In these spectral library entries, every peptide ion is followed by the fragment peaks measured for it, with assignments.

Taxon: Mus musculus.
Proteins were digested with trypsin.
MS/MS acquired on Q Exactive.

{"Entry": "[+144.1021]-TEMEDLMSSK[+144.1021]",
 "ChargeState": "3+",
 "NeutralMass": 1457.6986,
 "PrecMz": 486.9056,
 "mz": [104.053, 110.071, 120.081, 136.076, 145.108, 158.092, 175.119, 218.161, 246.157, 258.193, 271.177, 291.215, 358.220, 373.221, 375.200, 378.247, 402.247, 441.246, 447.269, 463.275, 465.279, 469.253, 471.305, 475.262, 478.247, 501.315, 506.240, 549.316, 578.310, 585.348, 596.320, 614.400, 635.284, 684.417, 728.442, 732.301, 748.307, 750.310, 827.511, 863.395],
 "height": [15, 7, 8, 4, 19, 3, 21, 4, 9, 4, 4, 33, 5, 7, 19, 29, 4, 3, 5, 5, 69, 4, 4, 4, 5, 5, 18, 5, 5, 13, 17, 6, 19, 7, 27, 4, 7, 100, 37, 9],
 "ann": ["immonium M", "", "", "", "tag ion", "", "", "a1", "b1", "", "", "y1", "", "", "b2", "y2", "", "", "y3-H2O", "", "y3", "", "", "", "a3", "", "b3", "", "y4-H2O", "", "y4", "", "b4", "", "", "b5-H2O", "", "b5", "", "b6"]}
How sure: almost certain

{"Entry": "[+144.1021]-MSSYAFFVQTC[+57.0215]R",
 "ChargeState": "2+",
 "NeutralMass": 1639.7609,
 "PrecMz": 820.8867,
 "mz": [110.071, 120.081, 136.076, 145.109, 158.092, 175.119, 248.155, 258.192, 276.150, 291.215, 295.143, 315.214, 318.123, 335.149, 363.182, 366.181, 386.288, 414.281, 419.170, 422.219, 432.203, 450.214, 506.272, 528.326, 564.255, 577.310, 584.289, 585.283, 595.268, 613.277, 663.326, 684.314, 810.390, 831.382, 957.460, 1028.499, 1191.562, 1278.593, 1365.623, 1496.665],
 "height": [45, 44, 31, 100, 16, 69, 26, 13, 29, 28, 16, 15, 26, 14, 15, 19, 13, 15, 18, 20, 41, 28, 18, 41, 16, 23, 25, 39, 27, 29, 34, 60, 24, 27, 34, 39, 16, 15, 46, 49],
 "ann": ["", "immonium F", "immonium Y", "tag ion", "y1-NH3", "y1", "a1", "", "b1", "", "internal-FF", "", "y2-NH3", "y2", "b2", "internal-AFF", "", "", "y3-NH3", "a3", "b3-H2O", "b3", "", "", "y4", "", "", "a4", "b4-H2O", "b4", "y5", "b5", "y6", "b6", "y7", "y8", "y9", "y10", "y11", ""]}
How sure: almost certain

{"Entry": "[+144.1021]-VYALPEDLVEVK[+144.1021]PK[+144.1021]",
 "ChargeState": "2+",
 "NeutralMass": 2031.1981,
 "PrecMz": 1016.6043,
 "mz": [110.071, 120.081, 138.055, 145.108, 149.616, 149.638, 149.648, 168.065, 175.119, 204.086, 216.182, 228.183, 244.177, 291.214, 301.200, 342.129, 345.225, 362.252, 370.257, 388.267, 407.241, 427.217, 450.282, 455.213, 458.308, 478.278, 501.315, 533.345, 554.284, 563.368, 591.365, 617.326, 660.463, 683.323, 759.535, 782.393, 888.577, 1054.590, 1100.725, 1441.843],
 "height": [7, 5, 8, 40, 11, 14, 8, 5, 12, 6, 12, 15, 25, 38, 11, 18, 10, 9, 10, 45, 25, 5, 19, 12, 5, 100, 9, 7, 5, 7, 17, 6, 15, 10, 10, 8, 7, 20, 5, 10],
 "ann": ["", "", "", "tag ion", "", "", "", "", "", "", "a1", "", "b1", "y1", "", "internal-PED", "", "", "y2-H2O", "y2", "b2", "", "a3", "internal-LPED", "", "b3", "internal-EVK[+144.1021]", "", "internal-PEDLV", "a4", "b4", "", "y3", "internal-PEDLVE", "y4", "", "y5", "", "y7", "y10"]}
How sure: almost certain

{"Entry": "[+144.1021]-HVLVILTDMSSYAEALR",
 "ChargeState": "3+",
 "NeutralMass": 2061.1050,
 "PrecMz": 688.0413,
 "mz": [104.053, 110.071, 120.081, 136.076, 145.108, 158.092, 159.092, 169.134, 175.119, 197.128, 217.082, 263.139, 272.172, 282.168, 291.215, 312.155, 359.240, 381.237, 388.267, 443.275, 472.287, 488.282, 494.321, 544.327, 559.321, 565.394, 593.390, 677.314, 706.474, 722.383, 766.376, 809.416, 820.432, 821.436, 865.445, 896.447, 1027.488, 1035.635, 1142.514, 1243.560],
 "height": [10, 12, 31, 23, 9, 7, 7, 7, 32, 8, 7, 12, 8, 10, 18, 8, 17, 27, 19, 9, 7, 11, 60, 7, 28, 9, 100, 6, 53, 24, 7, 35, 17, 21, 8, 53, 20, 7, 17, 14],
 "ann": ["immonium M", "immonium H", "", "immonium Y", "tag ion", "y1-NH3", "", "", "y1", "", "internal-TD", "", "", "b1", "", "", "y3", "b2", "", "", "", "y4", "b3", "", "y5", "a4", "b4", "", "b5", "y6", "", "y7", "", "", "", "y8", "y9", "b8", "y10", "y11"]}
How sure: almost certain